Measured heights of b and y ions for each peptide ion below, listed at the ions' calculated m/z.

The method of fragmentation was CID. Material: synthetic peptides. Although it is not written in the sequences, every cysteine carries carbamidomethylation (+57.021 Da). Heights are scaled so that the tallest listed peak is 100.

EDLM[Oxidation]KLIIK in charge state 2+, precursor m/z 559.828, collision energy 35
[972.543, 36] <b8>
[859.459, 29] <b7>
[761.495, 14] <y6>
[746.375, 7] <b6>
[614.460, 29] <y5>
[495.307, 43] <y8(2+)>
[486.775, 21] <b8(2+)>
[486.365, 21] <y4>
[437.793, 100] <y7(2+)>
[373.281, 21] <y3>
[260.197, 29] <y2>

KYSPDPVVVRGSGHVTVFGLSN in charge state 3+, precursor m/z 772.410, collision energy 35
[1174.585, 1] <y12>
[1094.063, 85] <y21(2+)>
[1092.084, 28] <b21(2+)>
[1048.568, 71] <b20(2+)>
[1030.532, 3] <y10>
[1012.532, 41] <y20(2+)>
[992.026, 38] <b19(2+)>
[985.535, 10] <b9>
[973.510, 6] <y9>
[969.016, 25] <y19(2+)>
[963.515, 66] <b18(2+)>
[920.489, 4] <y18(2+)>
[889.981, 100] <b17(2+)>
[886.467, 3] <b8>
[862.976, 51] <y17(2+)>
[840.447, 28] <b16(2+)>
[836.451, 3] <y8>
[814.449, 3] <y16(2+)>
[789.923, 40] <b15(2+)>
[787.398, 3] <b7>
[740.389, 13] <b14(2+)>
[737.383, 18] <y7>
[715.381, 15] <y14(2+)>
[688.330, 3] <b6>
[671.859, 4] <b13(2+)>
[665.847, 3] <y13(2+)>
[643.349, 13] <b12(2+)>
[636.335, 6] <y6>
[599.833, 3] <b11(2+)>
[591.277, 24] <b5>
[587.796, 26] <y12(2+)>
[571.322, 7] <b10(2+)>
[537.267, 26] <y5>
[493.271, 1] <b9(2+)>
[487.259, 3] <y9(2+)>
[390.198, 4] <y4>
[379.198, 1] <b3>
[333.177, 1] <y3>
[292.166, 3] <b2>

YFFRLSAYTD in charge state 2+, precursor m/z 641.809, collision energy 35
[1149.573, 3] <b9>
[1119.547, 5] <y9>
[1048.525, 100] <b8>
[972.479, 31] <y8>
[885.462, 63] <b7>
[825.410, 11] <y7>
[814.425, 45] <b6>
[727.393, 21] <b5>
[669.309, 6] <y6>
[614.309, 59] <b4>
[575.290, 100] <b9(2+)>
[560.277, 5] <y9(2+)>
[556.225, 14] <y5>
[524.766, 10] <b8(2+)>
[486.743, 3] <y8(2+)>
[469.193, 11] <y4>
[458.207, 3] <b3>
[443.235, 2] <b7(2+)>
[413.209, 6] <y7(2+)>
[407.716, 2] <b6(2+)>
[398.156, 19] <y3>
[364.200, 4] <b5(2+)>
[311.139, 11] <b2>
[235.092, 28] <y2>

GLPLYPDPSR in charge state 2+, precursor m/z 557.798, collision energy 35
[944.484, 2] <y8>
[847.431, 1] <y7>
[734.347, 8] <y6>
[571.283, 27] <y5>
[544.313, 26] <b5>
[474.231, 2] <y4>
[472.745, 100] <y8(2+)>
[381.250, 3] <b4>
[359.204, 2] <y3>

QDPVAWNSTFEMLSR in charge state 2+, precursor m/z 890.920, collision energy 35
[1537.747, 11] <y13>
[1519.689, 4] <b13>
[1406.604, 3] <b12>
[1341.626, 24] <y11>
[1275.564, 1] <b11>
[1270.589, 43] <y10>
[1146.521, 3] <b10>
[1084.509, 59] <y9>
[999.453, 1] <b9>
[970.466, 23] <y8>
[883.434, 11] <y7>
[826.891, 16] <y14(2+)>
[811.373, 7] <b7>
[782.387, 9] <y6>
[769.377, 100] <y13(2+)>
[697.330, 16] <b6>
[671.316, 4] <y11(2+)>
[635.318, 11] <y5>
[511.251, 10] <b5>
[506.276, 7] <y4>
[485.737, 6] <y8(2+)>
[440.214, 3] <b4>
[375.235, 6] <y3>
[262.151, 1] <y2>

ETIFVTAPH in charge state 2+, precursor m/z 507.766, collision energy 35
[784.435, 9] <y7>
[691.366, 5] <b6>
[671.351, 31] <y6>
[590.318, 6] <b5>
[524.283, 41] <y5>
[491.250, 5] <b4>
[425.214, 100] <y4>
[392.721, 5] <y7(2+)>
[344.182, 4] <b3>
[336.179, 3] <y6(2+)>
[324.167, 26] <y3>
[253.130, 10] <y2>
[231.098, 3] <b2>
[213.111, 4] <y4(2+)>
[156.077, 4] <y1>

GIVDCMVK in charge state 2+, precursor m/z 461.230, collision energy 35
[775.348, 16] <b7>
[751.348, 100] <y6>
[676.279, 3] <b6>
[652.279, 34] <y5>
[537.252, 4] <y4>
[432.720, 3] <y7(2+)>
[385.208, 2] <b4>
[377.222, 8] <y3>
[376.177, 22] <y6(2+)>
[270.181, 8] <b3>
[246.181, 2] <y2>
[171.113, 19] <b2>
[147.113, 5] <y1>